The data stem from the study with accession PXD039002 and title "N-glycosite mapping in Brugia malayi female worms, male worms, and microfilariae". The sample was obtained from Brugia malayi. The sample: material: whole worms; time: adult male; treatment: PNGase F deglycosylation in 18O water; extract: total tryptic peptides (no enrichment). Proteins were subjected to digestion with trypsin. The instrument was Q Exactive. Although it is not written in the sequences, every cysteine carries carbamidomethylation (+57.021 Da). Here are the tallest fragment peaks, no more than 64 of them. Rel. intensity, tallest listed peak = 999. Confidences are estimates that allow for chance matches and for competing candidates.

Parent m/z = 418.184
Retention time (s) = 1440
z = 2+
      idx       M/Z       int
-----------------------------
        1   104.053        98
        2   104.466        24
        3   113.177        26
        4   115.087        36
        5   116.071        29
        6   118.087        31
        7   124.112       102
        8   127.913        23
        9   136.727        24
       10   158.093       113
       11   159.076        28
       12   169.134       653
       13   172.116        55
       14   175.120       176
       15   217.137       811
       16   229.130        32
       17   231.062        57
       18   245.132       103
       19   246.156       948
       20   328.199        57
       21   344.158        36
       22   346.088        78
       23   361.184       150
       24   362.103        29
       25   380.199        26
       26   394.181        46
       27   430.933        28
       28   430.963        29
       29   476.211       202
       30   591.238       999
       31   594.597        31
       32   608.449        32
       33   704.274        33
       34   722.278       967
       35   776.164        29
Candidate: IMDDDAR
Probability: 99%
Modifications: none
Formula: C32H54N10O14S
Bond coverage: 6 of 6
Observed mass: 834.353 Da
Order taken from the database: none
Peak labels: 104.053 = M immonium; 158.093 = y(1)-17; 175.120 = y(1); 217.137 = a(2); 229.130 = y(2)-17; 231.062 = int(DD); 245.132 = b(2); 246.156 = y(2); 344.158 = y(3)-17; 346.088 = int(DDD); 361.184 = y(3); 362.103 = int(MDD); 476.211 = y(4); 591.238 = y(5); 704.274 = y(6)-18; 722.278 = y(6)